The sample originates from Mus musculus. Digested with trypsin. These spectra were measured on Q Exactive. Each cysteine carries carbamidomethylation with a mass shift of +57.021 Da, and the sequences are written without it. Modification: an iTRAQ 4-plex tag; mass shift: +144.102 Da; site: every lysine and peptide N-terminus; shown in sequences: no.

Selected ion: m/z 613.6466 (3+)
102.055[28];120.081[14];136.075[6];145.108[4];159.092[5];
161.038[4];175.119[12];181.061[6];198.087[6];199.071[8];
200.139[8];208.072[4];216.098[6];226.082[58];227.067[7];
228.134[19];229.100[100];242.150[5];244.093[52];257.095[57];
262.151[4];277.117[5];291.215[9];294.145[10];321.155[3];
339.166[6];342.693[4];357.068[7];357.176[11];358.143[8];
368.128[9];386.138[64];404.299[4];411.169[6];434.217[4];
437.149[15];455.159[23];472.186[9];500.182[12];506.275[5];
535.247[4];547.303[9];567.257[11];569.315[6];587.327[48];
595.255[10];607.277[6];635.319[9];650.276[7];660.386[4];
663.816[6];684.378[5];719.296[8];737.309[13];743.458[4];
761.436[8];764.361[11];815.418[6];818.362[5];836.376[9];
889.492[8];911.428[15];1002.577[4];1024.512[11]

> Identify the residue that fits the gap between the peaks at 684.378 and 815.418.
The gap is 131.040, which matches methionine (M), residue mass 131.040.

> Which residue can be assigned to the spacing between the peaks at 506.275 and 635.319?
A residue mass of 129.043, that of glutamate (E), matches the observed gap of 129.044.

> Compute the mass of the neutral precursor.
With 1.00728 as the proton mass, (m/z − 1.00728) × 3 = 1837.918 Da.

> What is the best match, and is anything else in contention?
NLTNPMLFEEMLSR, high, 99%

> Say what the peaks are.
m/z 102.055: imm(E)
m/z 120.081: imm(F)
m/z 145.108: intact tag
m/z 175.119: y1
m/z 262.151: y2
m/z 506.275: y4
m/z 569.315: b4-H2O
m/z 587.327: b4
m/z 635.319: y5
m/z 684.378: b5
m/z 764.361: y6
m/z 815.418: b6
m/z 911.428: y7
m/z 1024.512: y8

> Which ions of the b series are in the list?
b4, b5 and b6.

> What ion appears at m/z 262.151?
Peak m/z 262.151 -> y2: the last 2 residues (SR), charge 1+.